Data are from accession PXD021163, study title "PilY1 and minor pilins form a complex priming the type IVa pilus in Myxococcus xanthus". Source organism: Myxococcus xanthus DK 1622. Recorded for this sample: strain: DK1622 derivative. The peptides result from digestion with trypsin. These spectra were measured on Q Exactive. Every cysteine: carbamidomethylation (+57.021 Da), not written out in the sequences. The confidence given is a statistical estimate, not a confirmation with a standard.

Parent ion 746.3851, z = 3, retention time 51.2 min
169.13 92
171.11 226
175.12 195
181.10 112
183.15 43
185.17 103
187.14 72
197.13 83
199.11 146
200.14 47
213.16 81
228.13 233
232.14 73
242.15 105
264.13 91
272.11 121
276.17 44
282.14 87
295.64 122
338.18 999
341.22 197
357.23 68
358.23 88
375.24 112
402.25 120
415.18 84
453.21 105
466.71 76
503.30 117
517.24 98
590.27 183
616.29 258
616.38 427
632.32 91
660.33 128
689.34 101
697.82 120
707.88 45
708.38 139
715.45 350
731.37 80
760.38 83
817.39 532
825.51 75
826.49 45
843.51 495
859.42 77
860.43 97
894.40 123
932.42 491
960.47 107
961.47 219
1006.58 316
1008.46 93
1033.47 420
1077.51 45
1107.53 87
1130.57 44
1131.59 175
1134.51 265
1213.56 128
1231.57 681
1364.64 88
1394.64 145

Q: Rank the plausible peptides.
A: {"KFVGALVQYPTTDGAVHDYR": "99%"}

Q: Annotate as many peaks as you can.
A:
175.12: y1
338.18: y2
453.21: y3
590.27: y4
295.64: y4(2+)
689.34: y5
760.38: y6
817.39: y7
932.42: y8
466.71: y8(2+)
1033.47: y9
517.24: y9(2+)
1134.51: y10
1231.57: y11
616.29: y11(2+)
1394.64: y12
697.82: y12(2+)
276.17: b2
375.24: b3
503.30: b5
616.38: b6
715.45: b7
358.23: b7(2+)
843.51: b8
1006.58: b9
1213.56: y11-H2O
859.42: y15-NH3(2+)
357.23: b3-H2O
825.51: b8-H2O
826.49: b8-NH3
171.11: internal AV
181.10: internal PT-H2O
185.17: internal LV-CO
199.11: internal PT
200.14: internal VQ-CO
213.16: internal LV
228.13: internal VQ
242.15: internal GAL
341.22: internal LVQ
415.18: internal PTTD

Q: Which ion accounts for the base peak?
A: The annotation at m/z 338.18 is y2, which stands for the last 2 residues (YR), charge 1+.

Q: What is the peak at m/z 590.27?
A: m/z 590.27 = y4; the last 4 residues (HDYR), charge 1+.